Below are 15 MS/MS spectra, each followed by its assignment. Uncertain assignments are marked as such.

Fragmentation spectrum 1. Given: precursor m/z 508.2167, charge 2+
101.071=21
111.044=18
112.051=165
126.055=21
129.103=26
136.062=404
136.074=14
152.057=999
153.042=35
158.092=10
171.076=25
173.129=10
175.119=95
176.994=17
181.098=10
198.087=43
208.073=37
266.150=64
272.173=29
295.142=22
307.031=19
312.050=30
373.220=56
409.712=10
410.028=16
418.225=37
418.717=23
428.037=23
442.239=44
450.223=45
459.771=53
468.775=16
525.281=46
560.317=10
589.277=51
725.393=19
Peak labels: none made
Candidate: no reliable match

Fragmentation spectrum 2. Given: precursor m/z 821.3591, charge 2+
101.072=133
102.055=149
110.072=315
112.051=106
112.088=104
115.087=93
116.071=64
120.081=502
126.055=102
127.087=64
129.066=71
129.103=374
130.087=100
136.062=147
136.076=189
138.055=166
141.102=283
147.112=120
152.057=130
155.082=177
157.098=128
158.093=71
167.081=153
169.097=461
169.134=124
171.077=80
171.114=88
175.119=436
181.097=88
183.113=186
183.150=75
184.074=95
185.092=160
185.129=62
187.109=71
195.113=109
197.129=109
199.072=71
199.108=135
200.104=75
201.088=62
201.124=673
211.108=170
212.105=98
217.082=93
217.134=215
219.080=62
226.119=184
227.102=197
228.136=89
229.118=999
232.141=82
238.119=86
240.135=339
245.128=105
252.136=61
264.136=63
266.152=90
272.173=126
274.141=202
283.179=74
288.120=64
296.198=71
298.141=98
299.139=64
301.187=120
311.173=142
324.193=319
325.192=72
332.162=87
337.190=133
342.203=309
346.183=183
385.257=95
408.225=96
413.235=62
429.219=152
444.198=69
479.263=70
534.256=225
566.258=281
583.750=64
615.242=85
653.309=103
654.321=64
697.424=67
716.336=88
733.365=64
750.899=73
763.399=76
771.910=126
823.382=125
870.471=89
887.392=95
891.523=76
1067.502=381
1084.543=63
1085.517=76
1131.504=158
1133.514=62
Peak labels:
a1 102.055
H immonium 110.072
R-NH3 immonium 112.088
F immonium 120.081
y1-NH3 158.093
y1 175.119
a2 201.124
b2-H2O 211.108
b2 229.118
y2 232.141
b3-H2O 324.193
b3-H2O+i 325.192
int. PFS 332.162
b3 342.203
y3 346.183
b4 413.235
y4-H2O 429.219
y8-H3PO4²⁺ 444.198
y10²⁺ 615.242
y6-H3PO4 653.309
y6-H3PO4+i 654.321
y10-H3PO4 1131.504
Candidate: EVLAPFSM[Oxidation]S[Phospho]HTNGR, 50% / EVLAPFSM[Oxidation]SHT[Phospho]NGR, 40% / EVLAPFS[Phospho]M[Oxidation]SHTNGR, 10%

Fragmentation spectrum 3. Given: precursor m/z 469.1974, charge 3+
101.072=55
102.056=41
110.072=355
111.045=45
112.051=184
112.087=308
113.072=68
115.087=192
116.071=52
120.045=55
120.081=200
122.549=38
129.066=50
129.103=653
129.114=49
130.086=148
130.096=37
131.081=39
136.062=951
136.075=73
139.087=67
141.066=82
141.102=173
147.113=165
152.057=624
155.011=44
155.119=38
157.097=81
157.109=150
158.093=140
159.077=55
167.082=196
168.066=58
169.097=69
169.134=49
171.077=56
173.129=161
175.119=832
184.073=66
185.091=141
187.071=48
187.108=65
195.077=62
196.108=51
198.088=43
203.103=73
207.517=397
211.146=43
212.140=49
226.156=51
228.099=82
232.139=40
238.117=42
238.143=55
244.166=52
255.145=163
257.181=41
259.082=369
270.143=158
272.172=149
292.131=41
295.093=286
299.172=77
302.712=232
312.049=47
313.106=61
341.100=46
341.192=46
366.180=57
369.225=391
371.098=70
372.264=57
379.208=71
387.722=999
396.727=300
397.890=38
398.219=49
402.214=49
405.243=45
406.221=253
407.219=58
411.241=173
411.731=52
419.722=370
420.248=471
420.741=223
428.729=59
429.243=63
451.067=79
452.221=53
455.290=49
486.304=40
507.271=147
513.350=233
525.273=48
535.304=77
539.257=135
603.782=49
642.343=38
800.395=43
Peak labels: none made
Candidate: no peptide assigned

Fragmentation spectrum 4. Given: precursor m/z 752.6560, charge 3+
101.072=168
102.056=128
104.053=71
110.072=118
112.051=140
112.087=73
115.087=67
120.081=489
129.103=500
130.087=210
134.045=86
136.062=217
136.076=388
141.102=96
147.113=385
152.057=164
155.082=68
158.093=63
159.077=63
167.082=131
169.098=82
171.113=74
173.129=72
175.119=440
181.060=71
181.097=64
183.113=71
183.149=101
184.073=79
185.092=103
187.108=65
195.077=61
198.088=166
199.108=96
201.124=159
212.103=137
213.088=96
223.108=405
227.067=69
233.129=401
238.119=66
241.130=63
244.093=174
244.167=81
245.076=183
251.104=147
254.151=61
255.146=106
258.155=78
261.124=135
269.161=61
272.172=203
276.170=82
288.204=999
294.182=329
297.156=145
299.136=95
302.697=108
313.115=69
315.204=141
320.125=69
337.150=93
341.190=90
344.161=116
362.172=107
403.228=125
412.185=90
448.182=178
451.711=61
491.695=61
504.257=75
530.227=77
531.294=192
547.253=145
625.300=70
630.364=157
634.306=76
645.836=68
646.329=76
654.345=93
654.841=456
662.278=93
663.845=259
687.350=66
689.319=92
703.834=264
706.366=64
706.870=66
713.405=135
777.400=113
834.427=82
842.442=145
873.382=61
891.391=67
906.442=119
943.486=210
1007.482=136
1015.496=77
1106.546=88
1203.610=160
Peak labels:
Q immonium 101.072
E immonium 102.056
M immonium 104.053
R-NH3 immonium 112.087
Y immonium 136.076
y1-NH3 158.093
y1 175.119
a2 223.108
b2 251.104
y2 288.204
b3-H3PO4 320.125
int. TPY-H2O 344.161
int. TPY 362.172
y3 403.228
b4-H3PO4 448.182
y8²⁺ 504.257
y4 531.294
b5-H3PO4 547.253
y10-H2O²⁺ 625.300
y5 630.364
y10²⁺ 634.306
b6-H3PO4 662.278
y6-CH4SO 713.405
y6 777.400
y7-CH4SO 842.442
b8-H3PO4 891.391
y7 906.442
y8-CH4SO 943.486
y8 1007.482
y9-CH4SO 1106.546
y10-CH4SO 1203.610
Candidate: SYS[Phospho]QVDQTPYTEM[Oxidation]VQDLR, 60% / SYSQVDQT[Phospho]PYTEM[Oxidation]VQDLR, 30% / S[Phospho]YSQVDQTPYTEM[Oxidation]VQDLR, 10%

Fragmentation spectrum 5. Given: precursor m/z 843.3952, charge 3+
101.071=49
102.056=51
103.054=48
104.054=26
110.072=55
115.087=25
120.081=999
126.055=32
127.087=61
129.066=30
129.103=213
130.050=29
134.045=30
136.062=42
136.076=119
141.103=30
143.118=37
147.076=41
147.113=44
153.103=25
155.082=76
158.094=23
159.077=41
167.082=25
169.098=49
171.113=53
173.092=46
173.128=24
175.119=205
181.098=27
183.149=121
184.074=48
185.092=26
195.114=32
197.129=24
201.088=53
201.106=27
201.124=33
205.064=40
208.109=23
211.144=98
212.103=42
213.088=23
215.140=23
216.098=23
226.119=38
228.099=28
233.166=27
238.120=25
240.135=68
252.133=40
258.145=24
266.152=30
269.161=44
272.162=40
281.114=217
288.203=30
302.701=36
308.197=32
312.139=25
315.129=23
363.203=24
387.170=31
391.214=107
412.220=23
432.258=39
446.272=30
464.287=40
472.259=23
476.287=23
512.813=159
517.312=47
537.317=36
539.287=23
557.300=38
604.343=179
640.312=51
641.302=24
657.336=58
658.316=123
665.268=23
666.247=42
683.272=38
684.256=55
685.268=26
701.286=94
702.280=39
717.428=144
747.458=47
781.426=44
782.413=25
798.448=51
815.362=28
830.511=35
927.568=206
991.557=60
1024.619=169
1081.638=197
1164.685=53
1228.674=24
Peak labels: none made
Candidate: unidentified

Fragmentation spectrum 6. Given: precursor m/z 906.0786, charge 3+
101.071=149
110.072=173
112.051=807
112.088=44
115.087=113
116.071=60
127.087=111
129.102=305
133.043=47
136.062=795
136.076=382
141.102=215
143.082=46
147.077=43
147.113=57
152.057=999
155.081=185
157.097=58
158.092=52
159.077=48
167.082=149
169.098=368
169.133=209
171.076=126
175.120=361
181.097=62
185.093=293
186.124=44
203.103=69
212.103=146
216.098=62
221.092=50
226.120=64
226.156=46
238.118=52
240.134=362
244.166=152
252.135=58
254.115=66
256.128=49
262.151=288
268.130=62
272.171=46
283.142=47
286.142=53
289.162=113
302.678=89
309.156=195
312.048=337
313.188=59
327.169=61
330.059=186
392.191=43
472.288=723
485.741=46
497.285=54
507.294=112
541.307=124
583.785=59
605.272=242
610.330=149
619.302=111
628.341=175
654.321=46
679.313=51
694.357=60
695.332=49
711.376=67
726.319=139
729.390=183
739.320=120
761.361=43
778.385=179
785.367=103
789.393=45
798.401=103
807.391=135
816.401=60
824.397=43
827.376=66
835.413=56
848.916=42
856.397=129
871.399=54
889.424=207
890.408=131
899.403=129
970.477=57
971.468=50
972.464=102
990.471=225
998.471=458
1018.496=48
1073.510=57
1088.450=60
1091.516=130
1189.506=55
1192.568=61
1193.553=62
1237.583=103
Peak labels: none made
Candidate: no reliable match

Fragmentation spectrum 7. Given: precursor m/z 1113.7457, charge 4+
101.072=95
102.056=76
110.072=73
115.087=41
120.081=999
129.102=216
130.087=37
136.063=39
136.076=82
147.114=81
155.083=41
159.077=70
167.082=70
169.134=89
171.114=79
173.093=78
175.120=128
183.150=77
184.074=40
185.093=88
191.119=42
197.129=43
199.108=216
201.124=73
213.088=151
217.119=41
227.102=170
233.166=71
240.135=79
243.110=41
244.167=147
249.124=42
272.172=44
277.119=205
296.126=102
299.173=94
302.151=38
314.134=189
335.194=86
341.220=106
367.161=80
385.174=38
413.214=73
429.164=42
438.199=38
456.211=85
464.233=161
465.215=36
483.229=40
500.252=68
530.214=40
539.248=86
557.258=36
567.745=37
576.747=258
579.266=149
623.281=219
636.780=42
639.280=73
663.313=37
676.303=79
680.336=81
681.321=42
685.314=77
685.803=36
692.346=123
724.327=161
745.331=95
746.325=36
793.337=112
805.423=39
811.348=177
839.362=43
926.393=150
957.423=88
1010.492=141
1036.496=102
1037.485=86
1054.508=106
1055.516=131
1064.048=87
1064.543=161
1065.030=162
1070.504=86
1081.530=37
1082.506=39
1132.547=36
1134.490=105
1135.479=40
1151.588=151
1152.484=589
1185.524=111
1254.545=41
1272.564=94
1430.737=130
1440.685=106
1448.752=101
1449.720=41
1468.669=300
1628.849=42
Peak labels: none made
Candidate: not identified

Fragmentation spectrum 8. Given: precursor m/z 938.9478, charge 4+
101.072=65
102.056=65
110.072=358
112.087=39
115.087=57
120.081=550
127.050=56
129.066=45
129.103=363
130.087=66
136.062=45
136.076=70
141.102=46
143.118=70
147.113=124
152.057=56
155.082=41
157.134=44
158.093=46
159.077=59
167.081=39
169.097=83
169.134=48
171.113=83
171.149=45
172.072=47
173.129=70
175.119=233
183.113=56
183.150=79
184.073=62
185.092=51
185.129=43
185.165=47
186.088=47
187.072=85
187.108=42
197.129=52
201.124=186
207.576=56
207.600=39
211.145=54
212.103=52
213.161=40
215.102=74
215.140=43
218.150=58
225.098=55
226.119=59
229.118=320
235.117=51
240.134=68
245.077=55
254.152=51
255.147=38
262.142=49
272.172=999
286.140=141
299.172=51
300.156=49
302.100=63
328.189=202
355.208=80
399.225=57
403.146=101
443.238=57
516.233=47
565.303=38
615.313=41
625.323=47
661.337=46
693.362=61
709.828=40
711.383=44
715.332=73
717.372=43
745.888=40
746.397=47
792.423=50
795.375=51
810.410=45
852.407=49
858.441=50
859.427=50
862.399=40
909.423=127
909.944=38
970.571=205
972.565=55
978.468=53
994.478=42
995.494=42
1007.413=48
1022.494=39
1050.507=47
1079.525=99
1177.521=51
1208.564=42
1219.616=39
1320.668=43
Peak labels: none made
Candidate: no reliable match

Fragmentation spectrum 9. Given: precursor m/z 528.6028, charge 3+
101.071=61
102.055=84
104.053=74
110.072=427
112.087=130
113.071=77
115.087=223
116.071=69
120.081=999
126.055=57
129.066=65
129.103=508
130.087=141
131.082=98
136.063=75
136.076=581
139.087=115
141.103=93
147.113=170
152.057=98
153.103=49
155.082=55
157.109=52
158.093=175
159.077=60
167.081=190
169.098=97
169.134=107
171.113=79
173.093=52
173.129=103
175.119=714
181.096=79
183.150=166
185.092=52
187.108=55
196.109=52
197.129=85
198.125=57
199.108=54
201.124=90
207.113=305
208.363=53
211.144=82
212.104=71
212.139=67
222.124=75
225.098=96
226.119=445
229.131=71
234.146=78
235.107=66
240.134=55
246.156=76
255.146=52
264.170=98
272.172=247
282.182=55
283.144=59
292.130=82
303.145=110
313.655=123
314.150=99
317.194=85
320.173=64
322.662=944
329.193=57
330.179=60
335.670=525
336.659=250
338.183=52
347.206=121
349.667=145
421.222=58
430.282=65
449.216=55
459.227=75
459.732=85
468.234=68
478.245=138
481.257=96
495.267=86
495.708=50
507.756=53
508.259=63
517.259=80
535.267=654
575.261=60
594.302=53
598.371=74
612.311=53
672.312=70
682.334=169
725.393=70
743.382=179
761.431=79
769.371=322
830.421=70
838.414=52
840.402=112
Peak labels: none made
Candidate: unidentified

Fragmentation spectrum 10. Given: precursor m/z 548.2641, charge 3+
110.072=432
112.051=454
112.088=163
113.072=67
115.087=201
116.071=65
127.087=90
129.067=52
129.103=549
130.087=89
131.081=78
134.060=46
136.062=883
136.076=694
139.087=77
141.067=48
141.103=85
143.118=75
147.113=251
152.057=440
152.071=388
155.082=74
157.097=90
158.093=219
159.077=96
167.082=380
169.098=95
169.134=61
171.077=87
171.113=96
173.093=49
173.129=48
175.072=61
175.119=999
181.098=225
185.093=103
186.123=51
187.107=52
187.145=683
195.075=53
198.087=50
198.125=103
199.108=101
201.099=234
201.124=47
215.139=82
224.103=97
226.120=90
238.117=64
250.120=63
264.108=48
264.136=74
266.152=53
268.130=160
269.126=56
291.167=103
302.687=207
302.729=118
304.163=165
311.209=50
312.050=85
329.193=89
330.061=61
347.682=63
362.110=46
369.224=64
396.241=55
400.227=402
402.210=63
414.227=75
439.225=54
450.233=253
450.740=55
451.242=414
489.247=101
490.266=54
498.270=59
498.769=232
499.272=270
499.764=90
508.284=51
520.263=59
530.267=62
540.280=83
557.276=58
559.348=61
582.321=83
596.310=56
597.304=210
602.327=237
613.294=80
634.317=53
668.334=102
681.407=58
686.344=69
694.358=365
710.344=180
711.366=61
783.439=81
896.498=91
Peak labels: none made
Candidate: no reliable match

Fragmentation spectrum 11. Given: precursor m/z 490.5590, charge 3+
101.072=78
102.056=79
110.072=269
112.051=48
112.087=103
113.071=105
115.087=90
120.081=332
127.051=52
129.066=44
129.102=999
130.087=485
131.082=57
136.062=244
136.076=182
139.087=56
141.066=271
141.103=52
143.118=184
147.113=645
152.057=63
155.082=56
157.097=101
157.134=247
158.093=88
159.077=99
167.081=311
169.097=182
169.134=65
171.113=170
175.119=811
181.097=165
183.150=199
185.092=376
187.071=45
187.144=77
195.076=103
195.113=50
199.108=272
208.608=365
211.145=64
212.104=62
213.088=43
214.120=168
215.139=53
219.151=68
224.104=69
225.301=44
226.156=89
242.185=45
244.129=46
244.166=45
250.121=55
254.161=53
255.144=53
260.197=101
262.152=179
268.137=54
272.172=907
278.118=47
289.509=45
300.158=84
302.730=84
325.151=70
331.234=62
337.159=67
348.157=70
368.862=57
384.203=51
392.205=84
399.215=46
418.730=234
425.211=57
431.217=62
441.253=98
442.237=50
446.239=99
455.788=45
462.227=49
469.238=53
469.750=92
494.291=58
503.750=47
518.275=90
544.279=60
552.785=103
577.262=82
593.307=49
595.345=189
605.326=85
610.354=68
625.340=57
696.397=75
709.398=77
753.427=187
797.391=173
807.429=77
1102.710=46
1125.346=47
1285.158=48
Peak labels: none made
Candidate: not identified

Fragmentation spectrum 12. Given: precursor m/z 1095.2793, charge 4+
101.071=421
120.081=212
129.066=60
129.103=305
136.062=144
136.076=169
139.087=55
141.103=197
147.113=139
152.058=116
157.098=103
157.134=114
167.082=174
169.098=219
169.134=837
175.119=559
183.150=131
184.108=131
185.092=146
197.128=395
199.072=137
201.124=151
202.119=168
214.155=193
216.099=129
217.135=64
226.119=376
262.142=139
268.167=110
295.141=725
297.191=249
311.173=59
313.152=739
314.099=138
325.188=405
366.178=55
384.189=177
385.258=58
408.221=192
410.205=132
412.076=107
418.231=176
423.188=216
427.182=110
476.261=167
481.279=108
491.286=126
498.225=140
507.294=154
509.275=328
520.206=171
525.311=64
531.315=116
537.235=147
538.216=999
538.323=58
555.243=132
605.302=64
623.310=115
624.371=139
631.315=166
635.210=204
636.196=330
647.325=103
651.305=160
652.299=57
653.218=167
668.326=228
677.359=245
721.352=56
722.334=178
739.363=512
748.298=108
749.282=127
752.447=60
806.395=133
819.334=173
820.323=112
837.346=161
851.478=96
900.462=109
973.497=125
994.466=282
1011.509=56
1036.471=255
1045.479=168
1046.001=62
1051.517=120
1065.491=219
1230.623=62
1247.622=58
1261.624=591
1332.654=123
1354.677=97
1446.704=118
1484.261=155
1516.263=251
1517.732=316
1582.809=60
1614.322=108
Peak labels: none made
Candidate: none found

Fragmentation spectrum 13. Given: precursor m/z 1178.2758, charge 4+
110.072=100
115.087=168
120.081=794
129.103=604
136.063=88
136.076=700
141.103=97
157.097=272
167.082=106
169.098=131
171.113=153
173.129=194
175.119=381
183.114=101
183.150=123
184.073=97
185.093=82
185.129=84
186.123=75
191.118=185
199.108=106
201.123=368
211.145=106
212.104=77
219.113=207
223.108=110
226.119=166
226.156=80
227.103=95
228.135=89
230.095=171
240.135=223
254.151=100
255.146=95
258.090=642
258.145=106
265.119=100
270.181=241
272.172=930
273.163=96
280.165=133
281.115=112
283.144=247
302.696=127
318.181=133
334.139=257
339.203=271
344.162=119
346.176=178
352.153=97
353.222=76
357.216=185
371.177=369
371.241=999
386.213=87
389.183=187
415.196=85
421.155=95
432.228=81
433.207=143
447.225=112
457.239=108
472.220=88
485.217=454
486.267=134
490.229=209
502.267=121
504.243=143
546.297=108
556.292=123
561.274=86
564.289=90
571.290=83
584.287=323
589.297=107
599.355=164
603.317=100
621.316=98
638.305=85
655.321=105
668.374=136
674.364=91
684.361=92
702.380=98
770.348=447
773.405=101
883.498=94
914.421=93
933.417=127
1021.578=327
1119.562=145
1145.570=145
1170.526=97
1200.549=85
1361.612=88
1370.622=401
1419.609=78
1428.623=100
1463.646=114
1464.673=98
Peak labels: none made
Candidate: unknown

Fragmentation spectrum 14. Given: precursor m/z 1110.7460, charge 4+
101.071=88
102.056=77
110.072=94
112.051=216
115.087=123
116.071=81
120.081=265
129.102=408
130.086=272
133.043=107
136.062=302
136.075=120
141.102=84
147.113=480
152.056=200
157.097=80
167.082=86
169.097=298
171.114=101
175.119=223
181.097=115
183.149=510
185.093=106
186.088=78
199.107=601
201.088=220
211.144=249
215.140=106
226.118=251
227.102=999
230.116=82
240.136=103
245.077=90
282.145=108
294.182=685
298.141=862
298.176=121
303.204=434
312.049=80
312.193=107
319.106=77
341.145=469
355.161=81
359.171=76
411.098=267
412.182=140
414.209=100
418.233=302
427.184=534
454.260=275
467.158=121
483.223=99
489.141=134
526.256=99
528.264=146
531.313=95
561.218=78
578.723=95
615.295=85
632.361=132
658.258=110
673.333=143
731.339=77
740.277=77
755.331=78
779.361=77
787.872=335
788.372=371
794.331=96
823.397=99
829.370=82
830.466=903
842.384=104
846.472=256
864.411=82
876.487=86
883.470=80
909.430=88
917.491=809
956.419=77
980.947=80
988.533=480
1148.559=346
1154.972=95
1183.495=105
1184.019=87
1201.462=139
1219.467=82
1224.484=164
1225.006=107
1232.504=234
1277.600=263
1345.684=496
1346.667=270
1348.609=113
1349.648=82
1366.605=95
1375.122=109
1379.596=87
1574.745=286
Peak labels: none made
Candidate: none found

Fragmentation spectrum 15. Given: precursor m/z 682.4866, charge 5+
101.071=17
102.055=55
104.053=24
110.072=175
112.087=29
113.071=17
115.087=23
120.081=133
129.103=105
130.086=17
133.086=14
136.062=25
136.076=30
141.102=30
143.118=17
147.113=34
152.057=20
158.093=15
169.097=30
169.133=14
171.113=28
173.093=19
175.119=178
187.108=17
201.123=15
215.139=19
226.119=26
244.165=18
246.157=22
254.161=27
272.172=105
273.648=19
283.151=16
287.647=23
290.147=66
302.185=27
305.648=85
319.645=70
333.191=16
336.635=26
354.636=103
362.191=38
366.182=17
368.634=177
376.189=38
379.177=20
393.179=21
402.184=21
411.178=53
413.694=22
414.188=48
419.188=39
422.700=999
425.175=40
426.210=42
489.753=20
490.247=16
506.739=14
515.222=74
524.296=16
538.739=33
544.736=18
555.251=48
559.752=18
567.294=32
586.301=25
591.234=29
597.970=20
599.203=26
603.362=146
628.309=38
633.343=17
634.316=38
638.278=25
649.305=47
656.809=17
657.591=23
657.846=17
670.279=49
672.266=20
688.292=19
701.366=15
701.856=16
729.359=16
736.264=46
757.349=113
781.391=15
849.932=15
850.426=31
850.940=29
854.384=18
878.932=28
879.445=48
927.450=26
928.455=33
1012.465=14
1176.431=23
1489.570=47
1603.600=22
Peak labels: none made
Candidate: not identified

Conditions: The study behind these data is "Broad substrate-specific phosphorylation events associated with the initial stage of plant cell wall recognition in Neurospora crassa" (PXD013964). Species of origin: Neurospora crassa. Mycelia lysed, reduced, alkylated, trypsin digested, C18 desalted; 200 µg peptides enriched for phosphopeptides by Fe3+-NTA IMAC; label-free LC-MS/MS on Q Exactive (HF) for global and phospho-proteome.